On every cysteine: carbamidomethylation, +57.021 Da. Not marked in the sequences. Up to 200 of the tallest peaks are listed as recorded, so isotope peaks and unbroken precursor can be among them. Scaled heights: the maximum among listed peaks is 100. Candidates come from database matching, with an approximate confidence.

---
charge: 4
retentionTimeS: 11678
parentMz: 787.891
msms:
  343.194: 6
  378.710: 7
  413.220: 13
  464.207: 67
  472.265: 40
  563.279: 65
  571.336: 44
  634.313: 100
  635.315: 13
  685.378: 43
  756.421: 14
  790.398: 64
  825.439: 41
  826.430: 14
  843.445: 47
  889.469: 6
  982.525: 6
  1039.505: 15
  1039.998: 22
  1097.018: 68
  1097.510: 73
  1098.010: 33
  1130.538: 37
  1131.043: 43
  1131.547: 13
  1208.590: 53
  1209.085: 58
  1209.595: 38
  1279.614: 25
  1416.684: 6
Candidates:
  RFPAVNASIDGNDIVYHGFADVGVAVSSDR [99%]
Modifications: none
Theoretical neutral mass: 3147.5374 Da
Intensity explained: 90%
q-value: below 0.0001
Ions assigned: 464.207 y4, 563.279 y5, 634.313 y6, 790.398 y8, 889.469 y9, 1279.614 y13, 1416.684 y14, 1039.505 y20++, 1097.018 y21++, 472.265 b4, 571.336 b5, 685.378 b6, 343.194 b6++, 756.421 b7, 378.710 b7++, 843.445 b8, 1130.538 b21++, 1208.590 b23++, 825.439 b8-H2O, 826.430 b8-NH3, 413.220 b8-H2O++, 635.315 y6 M+1, 1039.998 y20++ M+1, 1131.043 b21++ M+1, 1131.547 b21++ M+2, 1209.085 b23++ M+1, 1209.595 b23++ M+2

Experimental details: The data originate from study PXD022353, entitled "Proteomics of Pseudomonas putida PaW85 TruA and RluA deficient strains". The sample was prepared from Pseudomonas putida KT2440. The sample: strain: PaW85 (KT2440 isogenic); material: whole cells; genotype: truA deletion; medium: M9 glucose + casamino acids; time: mid-log phase. Enzyme: trypsin. The instrument in this experiment was LTQ Orbitrap XL.